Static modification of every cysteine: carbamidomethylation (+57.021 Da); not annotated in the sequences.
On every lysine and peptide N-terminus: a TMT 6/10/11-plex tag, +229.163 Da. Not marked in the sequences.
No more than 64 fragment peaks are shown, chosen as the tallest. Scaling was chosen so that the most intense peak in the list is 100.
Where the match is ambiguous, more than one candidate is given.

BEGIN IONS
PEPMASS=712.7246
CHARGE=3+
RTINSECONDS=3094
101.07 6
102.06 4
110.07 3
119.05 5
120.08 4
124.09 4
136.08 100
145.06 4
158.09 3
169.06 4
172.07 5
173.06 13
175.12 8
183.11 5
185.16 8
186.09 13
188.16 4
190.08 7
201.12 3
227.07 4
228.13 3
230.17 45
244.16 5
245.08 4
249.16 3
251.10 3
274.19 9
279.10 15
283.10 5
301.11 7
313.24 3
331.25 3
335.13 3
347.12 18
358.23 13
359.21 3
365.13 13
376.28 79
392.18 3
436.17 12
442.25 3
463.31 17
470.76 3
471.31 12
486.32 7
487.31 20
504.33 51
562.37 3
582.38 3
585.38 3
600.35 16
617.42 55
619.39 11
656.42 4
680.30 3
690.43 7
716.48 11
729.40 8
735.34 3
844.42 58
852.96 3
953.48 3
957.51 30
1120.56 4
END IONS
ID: QLEEDLYDGQVLQK (prob. 99%)
PTMs: only the fixed ones
Molecular formula: C89[13C]8H156N20[15N]2O31
Precursor error: +0.2 ppm
Intensity explained: 75%
Backbone bonds with an ion: 11 of 13
Source protein: Beta-parvin (Parvb, Q9ES46)
What each peak is:
376.28 → y1
504.33 → y2
617.42 → y3
716.48 → y4
358.23 → b1
471.31 → b2
600.35 → b3
729.40 → b4
844.42 → b5
957.51 → b6
1120.56 → b7
486.32 → y2-H2O
487.31 → y2-NH3
244.16 → y2-NH3++
145.06 → DG-CO internal
158.09 → GQ-CO internal
173.06 → DG internal
186.09 → GQ internal
227.07 → ED-H2O internal
228.13 → QV internal
245.08 → ED internal
251.10 → YD-CO internal
279.10 → YD internal
301.11 → DGQ internal
392.18 → DLY internal
101.07 → Q immonium
102.06 → E immonium
136.08 → Y immonium
230.17 → whole tag

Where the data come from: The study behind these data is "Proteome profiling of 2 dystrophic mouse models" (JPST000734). Source species: Mus musculus. Sample conditions: strain: C57BL/6 background; material: tibialis anterior muscle; health: mixed: healthy and Duchenne muscular dystrophy models; time: 16 weeks of age; multiplexed genotypes: wild type, mdx, mdx52 (3 mice each); fraction: IEF fraction 14. enzyme=trypsin. Instrument: Q Exactive (fragmentation by HCD).